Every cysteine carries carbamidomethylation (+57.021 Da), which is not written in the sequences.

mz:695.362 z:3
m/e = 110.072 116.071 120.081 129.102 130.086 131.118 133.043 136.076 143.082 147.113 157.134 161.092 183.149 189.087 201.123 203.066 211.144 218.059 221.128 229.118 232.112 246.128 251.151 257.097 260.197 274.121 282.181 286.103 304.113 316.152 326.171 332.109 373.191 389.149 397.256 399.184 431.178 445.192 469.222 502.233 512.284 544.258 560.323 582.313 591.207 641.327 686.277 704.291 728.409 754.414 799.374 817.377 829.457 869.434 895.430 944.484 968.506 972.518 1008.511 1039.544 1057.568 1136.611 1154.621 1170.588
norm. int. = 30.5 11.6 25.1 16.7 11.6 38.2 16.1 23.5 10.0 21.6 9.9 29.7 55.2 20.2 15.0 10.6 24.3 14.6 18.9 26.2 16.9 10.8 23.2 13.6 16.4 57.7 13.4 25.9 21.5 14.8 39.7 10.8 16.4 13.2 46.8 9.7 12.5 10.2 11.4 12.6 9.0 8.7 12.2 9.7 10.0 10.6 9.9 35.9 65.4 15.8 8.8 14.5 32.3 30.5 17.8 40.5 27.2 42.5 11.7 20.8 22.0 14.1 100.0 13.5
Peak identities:
- 147.113: y1
- 260.197: y2
- 397.256: y3
- 560.323: y4
- 728.409: y6
- 829.457: y7
- 944.484: y8
- 1057.568: y9
- 1154.621: y10
- 274.121: b2
- 373.191: b3
- 502.233: b4
- 704.291: b6
- 817.377: b7
- 129.102: y1-18
- 130.086: y1-17
- 1136.611: y10-18
- 686.277: b6-18
- 246.128: a2
- 183.149: int(LP-28)
- 201.123: int(VE-28)
- 203.066: int(SD)
- 211.144: int(LP)
- 229.118: int(VE)
- 251.151: int(HL)
- 316.152: int(VES)
- 326.171: int(PLD)
- 332.109: int(ESD)
- 389.149: int(CVE)
- 431.178: int(VESD)
- 445.192: int(ESDI)
- 469.222: int(PAYH)
- 110.072: H immonium
- 133.043: C(cam) immonium
- 136.076: Y immonium
Best match: LCVESDILPLDTPAYHLK
Assignment confidence: almost certain, 99%
Elemental formula: C94H150N22O29S; Bonds covered: 14 of 17; Termini: one end was not made by the enzyme; Order not shown by the fragments: L1-C2, S5-D6, P13-A14

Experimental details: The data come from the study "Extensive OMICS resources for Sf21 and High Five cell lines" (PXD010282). The study's record names Spodoptera frugiperda and Trichoplusia ni. Sample details: strain: Sf21; material: cells; extract: tryptic peptides, high pH reversed-phase prefractionated; method: MaxQuant Andromeda peak list, HCD FTMS. Peptides were generated by digestion with trypsin. Fragments with a clear isotope pattern were recalculated as singly charged ions.